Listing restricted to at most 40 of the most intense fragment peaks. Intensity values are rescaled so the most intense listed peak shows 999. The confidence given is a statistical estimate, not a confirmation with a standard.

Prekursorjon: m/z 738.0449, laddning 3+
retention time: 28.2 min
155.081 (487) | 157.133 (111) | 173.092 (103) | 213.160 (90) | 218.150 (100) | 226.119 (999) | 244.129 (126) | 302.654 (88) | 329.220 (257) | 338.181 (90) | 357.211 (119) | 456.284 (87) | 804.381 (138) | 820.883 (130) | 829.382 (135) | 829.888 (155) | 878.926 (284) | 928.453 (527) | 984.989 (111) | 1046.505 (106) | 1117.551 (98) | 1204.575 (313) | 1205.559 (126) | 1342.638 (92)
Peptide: ATAIVVSTQHSAELSNEAGQAK
Confidence: 90%
Elemental formula: C92H154N28O35; Mass error: -0.1 ppm; Observed mass: 2211.113 Da; Order taken from the database: A1-T2, S7-H10, E13-L14, S15-Q20, A21-K22
Fragment ions:
ion	m/z
b3-H2O	226.12
y18^2	928.45
b2-H2O	155.08
y12	1204.58
y17^2	878.93
a4	329.22
y16^2 isotope	829.89
y8	804.38
y16^2	829.38
y16-NH3^2	820.88
b3	244.13
b4	357.21
y19^2	984.99
y10	1046.51
b2	173.09
y2	218.15
y11	1117.55
int IV	213.16
b5	456.28

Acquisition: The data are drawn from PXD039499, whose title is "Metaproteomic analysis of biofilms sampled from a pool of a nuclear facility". Bead-beating extraction, short SDS-PAGE band, reduction and alkylation, trypsin digestion; nanoLC on C18, 60 min gradient, Q Exactive HF data-dependent top20. Recorded for this sample: organism: biofilm bacterial community (Sphingomonas, Caulobacter, Acidovorax); material: biofilm scraped from pool wall; setting: storage pool for radioactive materials in a nuclear facility. The proteins had been digested by trypsin. Which instrument? Q Exactive HF.